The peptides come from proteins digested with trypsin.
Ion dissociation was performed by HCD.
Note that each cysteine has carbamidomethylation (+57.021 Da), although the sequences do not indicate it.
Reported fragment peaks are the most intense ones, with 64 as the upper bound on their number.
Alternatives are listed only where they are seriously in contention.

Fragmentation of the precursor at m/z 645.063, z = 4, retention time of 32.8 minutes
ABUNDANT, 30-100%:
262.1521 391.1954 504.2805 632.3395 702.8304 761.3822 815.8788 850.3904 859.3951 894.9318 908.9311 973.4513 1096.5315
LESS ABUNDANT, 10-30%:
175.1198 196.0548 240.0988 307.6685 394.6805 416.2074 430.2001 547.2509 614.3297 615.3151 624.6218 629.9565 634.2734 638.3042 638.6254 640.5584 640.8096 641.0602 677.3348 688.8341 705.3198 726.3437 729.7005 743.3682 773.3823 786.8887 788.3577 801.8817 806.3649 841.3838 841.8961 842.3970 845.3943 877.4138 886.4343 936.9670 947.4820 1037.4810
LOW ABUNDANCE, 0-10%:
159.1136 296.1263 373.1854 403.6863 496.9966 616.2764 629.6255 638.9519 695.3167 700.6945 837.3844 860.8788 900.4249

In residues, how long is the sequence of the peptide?
Residues: 22.

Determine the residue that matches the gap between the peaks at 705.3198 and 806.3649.
The gap is 101.0451, which matches threonine (T), residue mass 101.0477.

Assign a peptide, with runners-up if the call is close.
RQMMSATAQNREPESVEQLESR
Posterior probability: 0.99
Alternatives: none in contention

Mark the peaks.
b15-H2O²⁺ 850.39
y6 761.38
b15²⁺ 859.40
y5 632.34
y4 504.28
b14²⁺ 815.88
y3 391.20
y2 262.15
b12²⁺ 702.83
b16²⁺ 908.93
b17²⁺ 973.45
precursor-NH3⁴⁺ 13C 641.06
b6 705.32
y15²⁺ 886.43
precursor-H2O⁴⁺ 640.56
precursor-NH3⁴⁺ 640.81
b18²⁺ 1037.48
y8 947.48
b7 806.36
y14-NH3²⁺ 842.40
y6-H2O 743.37
y5-NH3 615.32
b7-H2O 788.36
b11²⁺ 638.30
b3 416.21
y13²⁺ 786.89
y16²⁺ 936.97
y1 175.12
y5-H2O 614.33
b8 877.41
y5-H2O²⁺ 307.67
b4 547.25
b7-H2O²⁺ 394.68
b8-H2O²⁺ 430.20
y3-H2O 373.19
b7²⁺ 403.69
b5-H2O 616.28

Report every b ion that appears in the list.
b3, b4, b6, b7, b8, b11, b12, b14, b15, b16, b17 and b18.

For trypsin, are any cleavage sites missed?
2: after R1 and R11.